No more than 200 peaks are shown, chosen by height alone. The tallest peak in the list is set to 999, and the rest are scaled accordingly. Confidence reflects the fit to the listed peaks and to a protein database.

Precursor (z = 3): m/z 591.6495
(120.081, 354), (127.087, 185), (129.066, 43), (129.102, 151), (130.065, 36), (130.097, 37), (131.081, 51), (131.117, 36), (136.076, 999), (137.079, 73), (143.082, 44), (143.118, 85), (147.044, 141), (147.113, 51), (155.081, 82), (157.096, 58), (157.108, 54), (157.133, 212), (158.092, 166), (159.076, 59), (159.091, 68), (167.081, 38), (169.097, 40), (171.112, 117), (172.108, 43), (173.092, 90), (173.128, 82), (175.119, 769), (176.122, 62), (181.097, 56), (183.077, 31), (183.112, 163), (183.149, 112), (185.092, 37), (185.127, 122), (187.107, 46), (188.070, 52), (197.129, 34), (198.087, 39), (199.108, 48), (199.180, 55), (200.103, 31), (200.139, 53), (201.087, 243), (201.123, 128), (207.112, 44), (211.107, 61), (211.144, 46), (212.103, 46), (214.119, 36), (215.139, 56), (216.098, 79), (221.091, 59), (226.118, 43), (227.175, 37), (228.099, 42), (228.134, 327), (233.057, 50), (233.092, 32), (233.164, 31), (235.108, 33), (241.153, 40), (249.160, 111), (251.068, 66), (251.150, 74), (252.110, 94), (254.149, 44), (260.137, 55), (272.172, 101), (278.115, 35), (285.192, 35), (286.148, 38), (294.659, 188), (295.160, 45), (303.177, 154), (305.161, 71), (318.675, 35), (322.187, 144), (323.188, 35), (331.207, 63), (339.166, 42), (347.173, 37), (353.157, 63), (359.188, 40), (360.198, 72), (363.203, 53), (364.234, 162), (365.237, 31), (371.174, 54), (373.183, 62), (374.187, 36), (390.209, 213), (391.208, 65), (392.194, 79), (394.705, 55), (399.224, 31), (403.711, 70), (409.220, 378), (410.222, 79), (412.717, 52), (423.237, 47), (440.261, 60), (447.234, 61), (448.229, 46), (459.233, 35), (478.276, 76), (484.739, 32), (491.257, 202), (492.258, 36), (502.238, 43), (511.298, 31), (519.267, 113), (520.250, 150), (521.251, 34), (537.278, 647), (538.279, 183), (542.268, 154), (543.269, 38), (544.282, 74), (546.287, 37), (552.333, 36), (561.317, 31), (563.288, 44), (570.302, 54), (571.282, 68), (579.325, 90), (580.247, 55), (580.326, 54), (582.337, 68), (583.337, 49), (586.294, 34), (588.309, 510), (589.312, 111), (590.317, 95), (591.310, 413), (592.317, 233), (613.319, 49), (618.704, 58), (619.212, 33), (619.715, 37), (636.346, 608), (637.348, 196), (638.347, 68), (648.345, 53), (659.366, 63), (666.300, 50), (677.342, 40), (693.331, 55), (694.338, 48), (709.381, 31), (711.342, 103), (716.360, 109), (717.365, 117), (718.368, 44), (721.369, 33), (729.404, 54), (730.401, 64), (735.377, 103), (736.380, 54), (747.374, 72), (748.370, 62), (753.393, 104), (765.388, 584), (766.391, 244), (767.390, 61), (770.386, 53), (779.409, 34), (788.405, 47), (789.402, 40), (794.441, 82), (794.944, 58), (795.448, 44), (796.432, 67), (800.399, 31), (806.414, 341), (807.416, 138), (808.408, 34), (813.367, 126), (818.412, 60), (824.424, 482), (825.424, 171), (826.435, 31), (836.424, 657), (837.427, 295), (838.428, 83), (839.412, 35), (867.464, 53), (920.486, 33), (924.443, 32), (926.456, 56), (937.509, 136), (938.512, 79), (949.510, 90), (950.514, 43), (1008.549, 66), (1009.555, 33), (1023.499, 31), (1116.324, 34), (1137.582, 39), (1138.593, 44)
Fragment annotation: 175.119 y1, 836.424 y7, 537.278 y4, 636.346 y5, 765.388 y6, 824.424 b8, 409.220 y3, 120.081 F immonium, 806.414 b8-18, 228.134 internal VQ, 837.427 y7 isotope, 766.391 y6 isotope, 201.087 internal AE, 157.133 internal AL-28, 637.348 y5 isotope, 538.279 y4 isotope, 825.424 b8 isotope, 158.092 y1-17, 364.234 b3, 520.250 y4-17, 322.187 y2, 807.416 b8-18 isotope, 937.509 b9, 185.127 internal AL, 717.365 b14-18(2+), 519.267 y4-18, 753.393 b7, 735.377 b7-18, 252.110 internal HN, 949.510 y8, 173.092 internal AE-28, 579.325 b5, 838.428 y7 2nd isotope, 392.194 y3-17, 938.512 b9 isotope, 410.222 y3 isotope, 216.098 internal NT, 478.276 b4, 251.150 internal LH, 747.374 y6-18, 305.161 y2-17, 403.711 b8-18(2+), 638.347 y5 2nd isotope, 796.432 a8, 1008.549 b10, 391.208 y3-18, 353.157 internal HNT, 176.122 y1 isotope, 767.390 y6 2nd isotope, 818.412 y7-18, 159.076 internal SA, 199.180 a2, 260.137 y4-18(2+), 580.326 b5 isotope, 736.380 b7-18 isotope, 157.108 y1-18, 200.139 internal VQ-28, 412.717 b8(2+), 131.081 internal SA-28, 207.112 internal SF-28, 1138.593 b11 isotope, 950.514 y8 isotope, 1137.582 b11, 198.087 internal NT-18, 227.175 b2, 318.675 y5(2+), 323.188 y2 isotope, 521.251 y4-17 isotope, 1009.555 b10 isotope, 920.486 b9-17, 235.108 internal SF, 183.077 internal AE-18, 561.317 b5-18, 365.237 b3 isotope
Peptide: LLHNTSSALAEVQSFR, probability 0.99
PTMs: none
Chemical formula: C77H125N23O25
Calculated mass: 1771.9217 Da
Explained intensity: 53%
Protein's organism: Salpingoeca rosetta
Stretches of unproven order: none

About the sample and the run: Proteolytic enzyme: trypsin.